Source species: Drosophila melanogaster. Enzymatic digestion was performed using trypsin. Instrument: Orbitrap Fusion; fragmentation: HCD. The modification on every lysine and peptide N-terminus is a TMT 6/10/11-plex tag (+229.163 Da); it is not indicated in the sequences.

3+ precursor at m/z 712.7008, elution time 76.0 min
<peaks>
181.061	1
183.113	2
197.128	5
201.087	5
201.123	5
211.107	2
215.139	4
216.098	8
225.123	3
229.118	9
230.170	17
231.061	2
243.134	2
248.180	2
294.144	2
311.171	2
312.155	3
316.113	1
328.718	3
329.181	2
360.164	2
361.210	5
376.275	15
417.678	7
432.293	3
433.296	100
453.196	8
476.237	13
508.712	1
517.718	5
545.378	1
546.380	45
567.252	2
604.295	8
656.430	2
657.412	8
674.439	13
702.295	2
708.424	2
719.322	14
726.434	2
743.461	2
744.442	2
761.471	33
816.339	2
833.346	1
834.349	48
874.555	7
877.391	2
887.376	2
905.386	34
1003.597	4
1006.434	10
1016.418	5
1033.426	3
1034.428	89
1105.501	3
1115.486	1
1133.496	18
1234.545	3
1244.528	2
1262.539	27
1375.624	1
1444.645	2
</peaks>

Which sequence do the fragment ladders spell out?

Neutral mass 2135.081 Da (precursor m/z 712.7008, 3+).

Beginning at water plus a proton (19.018), read the y ions from the C-terminus:
y1 376.275: +357.257 = K(+229.16)
y2 433.296: +57.021 = G
y3 546.380: +113.084 = L/I
y4 674.439: +128.059 = Q
y5 761.471: +87.032 = S
y6 874.555: +113.084 = L/I
y7 1003.597: +129.042 = E
Last y -> MH+ (whole peptide): 1132.49 = residues left unassigned

b ions: N-terminus first, starting mass one proton (1.007):
b1 361.210: +360.203 = M with the terminal +229.16
b2 476.237: +115.027 = D
b3 604.295: +128.058 = Q
b4 719.322: +115.027 = D
b5 834.349: +115.027 = D
b6 905.386: +71.037 = A
b7 1034.428: +129.042 = E
b8 1133.496: +99.068 = V
b9 1262.539: +129.043 = E
b10 1375.624: +113.085 = L/I

Assigned peptide MDQDDAEVEISQLGK, theoretical mass 2135.082 Da. The ladders do not distinguish L from I.

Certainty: 0.99
Peak assignments:
  433.296 y2
  1034.428 b7
  834.349 b5
  546.380 y3
  905.386 b6
  761.471 y5
  1262.539 b9
  1133.496 b8
  230.170 whole tag
  376.275 y1
  719.322 b4
  674.439 y4
  476.237 b2
  1006.434 a7
  229.118 int(EV)
  657.412 y4-NH3
  216.098 int(SQ)
  604.295 b3
  874.555 y6
  201.123 int(IS)
  201.087 int(AE)
  361.210 b1
  1016.418 b7-H2O
  1003.597 y7
  215.139 int(EI-CO)
  1234.545 a9
  1105.501 a8
  225.123 int(EI-H2O)
  183.113 int(IS-H2O)
  744.442 y5-NH3
  743.461 y5-H2O
  877.391 a6
  211.107 int(EV-H2O)
  311.171 int(ISQ-H2O)
  656.430 y4-H2O
  329.181 int(ISQ)
  1244.528 b9-H2O
  816.339 b5-H2O
  702.295 b4-NH3
  243.134 int(EI)
  1444.645 b11-H2O
  231.061 int(DD)
  887.376 b6-H2O
  1375.624 b10
  1115.486 b8-H2O
  316.113 int(DAE)